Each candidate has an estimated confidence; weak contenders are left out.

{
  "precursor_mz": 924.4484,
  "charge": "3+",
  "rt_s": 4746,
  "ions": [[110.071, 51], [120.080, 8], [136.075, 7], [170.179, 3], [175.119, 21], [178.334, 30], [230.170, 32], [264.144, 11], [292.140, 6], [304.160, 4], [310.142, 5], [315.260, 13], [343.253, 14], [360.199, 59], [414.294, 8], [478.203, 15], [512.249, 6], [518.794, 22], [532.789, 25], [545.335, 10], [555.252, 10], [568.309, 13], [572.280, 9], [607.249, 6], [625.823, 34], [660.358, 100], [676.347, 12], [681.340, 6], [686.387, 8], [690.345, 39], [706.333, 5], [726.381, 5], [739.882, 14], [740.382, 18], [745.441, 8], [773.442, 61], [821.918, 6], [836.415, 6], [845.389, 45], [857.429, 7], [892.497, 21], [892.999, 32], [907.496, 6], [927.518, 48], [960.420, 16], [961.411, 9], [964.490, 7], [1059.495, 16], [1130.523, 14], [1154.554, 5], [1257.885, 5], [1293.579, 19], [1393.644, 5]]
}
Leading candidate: [+229.1629]-LAMDLPGHADEVYAVDWSPDGQR [near certain, 99%]
Elemental formula: C119[13C]4H184N31[15N]O39S
Calculated mass: 2770.3224 Da
Precursor error: +0.4 ppm
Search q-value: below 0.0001
Protein: Notchless protein homolog 1 (NLE1, Q9NVX2)
Location: 448-470
Labelled peaks: {"110.071": "imm. H", "136.075": "imm. Y", "175.119": "y1", "230.170": "cleaved tag", "292.140": "int. PGH", "315.260": "a1", "343.253": "b1", "360.199": "y3", "414.294": "b2", "478.203": "int. PGHAD", "532.789": "b8(2+)", "545.335": "b3", "555.252": "y5-17", "568.309": "b9(2+)", "572.280": "y5", "607.249": "int. PGHADE", "625.823": "b10(2+)", "660.358": "b4", "681.340": "b11-18(2+)", "690.345": "b11(2+)", "739.882": "b12(2+)", "740.382": "b12(2+) isotope", "773.442": "b5", "845.389": "y7", "927.518": "b7", "960.420": "y8", "1059.495": "y9", "1130.523": "y10", "1293.579": "y11"}

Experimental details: The sample material stems from Homo sapiens. Sample conditions: material: cultured cells. The protein sample was treated with trypsin for digestion. Instrument: Orbitrap Fusion Lumos; fragmentation: HCD.